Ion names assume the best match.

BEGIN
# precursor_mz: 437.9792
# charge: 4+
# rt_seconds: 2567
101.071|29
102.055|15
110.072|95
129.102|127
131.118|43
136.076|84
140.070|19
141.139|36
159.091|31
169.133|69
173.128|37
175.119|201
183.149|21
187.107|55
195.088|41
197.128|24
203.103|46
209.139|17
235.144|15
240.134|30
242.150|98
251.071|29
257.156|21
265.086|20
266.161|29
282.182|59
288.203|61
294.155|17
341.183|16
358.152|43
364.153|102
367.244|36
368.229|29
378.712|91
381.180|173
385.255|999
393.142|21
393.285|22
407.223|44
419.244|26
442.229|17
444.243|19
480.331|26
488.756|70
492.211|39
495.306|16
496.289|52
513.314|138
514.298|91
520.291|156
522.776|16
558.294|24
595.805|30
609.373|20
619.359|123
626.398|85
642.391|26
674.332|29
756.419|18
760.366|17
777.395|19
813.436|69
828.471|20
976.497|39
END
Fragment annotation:
175.119 → y1
419.244 → y3
520.291 → y4
619.359 → y5
756.419 → y6
378.712 → y6 2+
813.436 → y7
407.223 → y7 2+
976.497 → y8
488.756 → y8 2+
595.805 → y10 2+
674.332 → b6
341.183 → b3-H2O
442.229 → b4-H2O
203.103 → a2
294.155 → int(GHV)
358.152 → int(YGH)
444.243 → int(KTVD)
102.055 → immonium E
110.072 → immonium H
136.076 → immonium Y
Putative peptide: TEKTVDVYGHVTLMR
Certainty: secure, 99%
Close rivals: -
Modified residues: none
Monoisotopic mass: 1747.8927 Da
Explained intensity: 30%
Neutral mass: 1747.888 Da

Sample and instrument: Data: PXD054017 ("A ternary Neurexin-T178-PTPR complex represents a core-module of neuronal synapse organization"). The study's record names Mus musculus and Rattus norvegicus. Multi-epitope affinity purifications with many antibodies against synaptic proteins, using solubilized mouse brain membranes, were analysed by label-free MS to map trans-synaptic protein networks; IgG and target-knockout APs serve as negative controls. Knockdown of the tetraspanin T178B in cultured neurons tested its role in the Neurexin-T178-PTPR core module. The digestion used trypsin.